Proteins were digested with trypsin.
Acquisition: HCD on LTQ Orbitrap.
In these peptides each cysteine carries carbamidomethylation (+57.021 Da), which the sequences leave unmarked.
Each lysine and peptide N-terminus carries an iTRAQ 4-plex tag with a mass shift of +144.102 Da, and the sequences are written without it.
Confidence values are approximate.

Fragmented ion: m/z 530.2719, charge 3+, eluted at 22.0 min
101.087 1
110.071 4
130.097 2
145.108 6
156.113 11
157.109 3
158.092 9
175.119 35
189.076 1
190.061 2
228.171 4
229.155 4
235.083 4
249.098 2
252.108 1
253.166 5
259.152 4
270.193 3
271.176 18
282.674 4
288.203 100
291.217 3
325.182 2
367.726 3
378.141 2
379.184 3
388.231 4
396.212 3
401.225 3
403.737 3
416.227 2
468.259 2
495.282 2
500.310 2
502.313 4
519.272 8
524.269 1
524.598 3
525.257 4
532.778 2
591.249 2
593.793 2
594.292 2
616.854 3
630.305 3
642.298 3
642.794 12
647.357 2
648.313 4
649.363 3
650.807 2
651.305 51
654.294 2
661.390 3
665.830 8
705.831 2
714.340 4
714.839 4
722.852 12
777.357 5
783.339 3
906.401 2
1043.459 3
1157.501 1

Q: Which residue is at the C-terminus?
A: Arginine, R.

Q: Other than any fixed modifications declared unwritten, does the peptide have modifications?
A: No modification to report.

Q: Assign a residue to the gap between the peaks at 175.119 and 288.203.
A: The observed gap, 113.084, agrees with the residue mass of leucine or isoleucine (L/I), 113.084.

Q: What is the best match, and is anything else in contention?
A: {"NHEEEMKDLR": "98%"}

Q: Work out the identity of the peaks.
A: 110.07 imm. H, 145.11 intact tag, 157.11 y1-18, 158.09 y1-17, 175.12 y1, 259.15 b1, 270.19 y2-18, 271.18 y2-17, 288.20 y2, 379.18 b2-17, 388.23 internal KD, 396.21 b2, 403.74 y5(2+), 468.26 y6(2+), 519.27 internal MKD, 524.27 precursor-18(3+), 524.60 precursor-17(3+), 525.26 b3, 532.78 y7(2+), 593.79 b7(2+), 594.29 b7(2+) M+1, 642.30 b8-18(2+), 642.79 b8-17(2+), 648.31 internal EMKD, 651.31 b8(2+), 654.29 b4, 665.83 y9(2+), 783.34 b5

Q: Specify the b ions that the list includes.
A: b1, b2, b3, b4, b5, b7 and b8.